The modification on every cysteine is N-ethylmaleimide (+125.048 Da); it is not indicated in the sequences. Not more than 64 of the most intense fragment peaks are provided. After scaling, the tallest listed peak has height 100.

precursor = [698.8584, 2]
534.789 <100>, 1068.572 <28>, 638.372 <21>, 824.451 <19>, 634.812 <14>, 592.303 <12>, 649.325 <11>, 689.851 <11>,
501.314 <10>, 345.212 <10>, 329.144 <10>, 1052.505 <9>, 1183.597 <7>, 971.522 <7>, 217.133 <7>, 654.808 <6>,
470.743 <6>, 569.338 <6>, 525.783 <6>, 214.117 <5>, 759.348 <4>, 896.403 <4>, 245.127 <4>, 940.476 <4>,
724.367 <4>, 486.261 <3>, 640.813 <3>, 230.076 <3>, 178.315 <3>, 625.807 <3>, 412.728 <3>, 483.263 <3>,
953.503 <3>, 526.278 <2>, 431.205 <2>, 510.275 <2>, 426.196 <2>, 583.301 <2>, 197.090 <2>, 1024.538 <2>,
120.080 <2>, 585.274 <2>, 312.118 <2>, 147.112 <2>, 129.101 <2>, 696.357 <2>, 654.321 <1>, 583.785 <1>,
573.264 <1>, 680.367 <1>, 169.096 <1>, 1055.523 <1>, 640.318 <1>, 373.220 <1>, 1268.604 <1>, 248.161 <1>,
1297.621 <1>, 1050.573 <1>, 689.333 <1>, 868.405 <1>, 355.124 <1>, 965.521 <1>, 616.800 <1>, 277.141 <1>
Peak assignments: 147.112 (y1 +K), 248.161 (y2 +T), 345.212 (y3 +P), 501.314 (y4 +R), 638.372 (y5 +H), 824.451 (y6 +W), 412.728 (y6²⁺), 971.522 (y7 +F), 486.261 (y7²⁺), 1068.572 (y8 +P), 534.789 (y8²⁺), 1183.597 (y9 +D), 592.303 (y9²⁺), 649.325 (y10²⁺ +N), 214.117 (b2 +VN), 329.144 (b3 +D), 426.196 (b4 +P), 573.264 (b5 +F), 759.348 (b6 +W), 896.403 (b7 +H), 1052.505 (b8 +R), 625.807 (b10²⁺ +PT), 129.101 (y1-H2O), 953.503 (y7-H2O), 1050.573 (y8-H2O), 525.783 (y8-H2O²⁺), 526.278 (y8-NH3²⁺), 583.301 (y9-H2O²⁺), 583.785 (y9-NH3²⁺), 640.318 (y10-H2O²⁺), 640.813 (y10-NH3²⁺), 197.090 (b2-NH3), 312.118 (b3-NH3), 616.800 (b10-H2O²⁺), 868.405 (a7), 689.851 (parent-H2O²⁺), 217.133 (internal-PF-CO), 230.076 (internal-ND), 245.127 (internal-PF), 431.205 (internal-PFW), 724.367 (internal-PFWHR), 120.080 (imm. F)
Leading candidate: VNDPFWHRPTK, 99%
PTMs: none
Elemental formula: C65H93N19O16
Error: -1.8 ppm
Share of listed intensity explained: 84%
Cleavages seen: 10 of 10
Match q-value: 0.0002

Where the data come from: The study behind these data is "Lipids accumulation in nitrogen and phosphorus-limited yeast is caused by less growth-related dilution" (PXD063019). Species in the dataset: Yarrowia lipolytica and Rhodotorula toruloides. Conditions of this sample: strain: IFO0880; material: cells; method: label-free data-dependent acquisition, Orbitrap Fusion Lumos. Proteins were cut into peptides with trypsin. Fragmentation: HCD.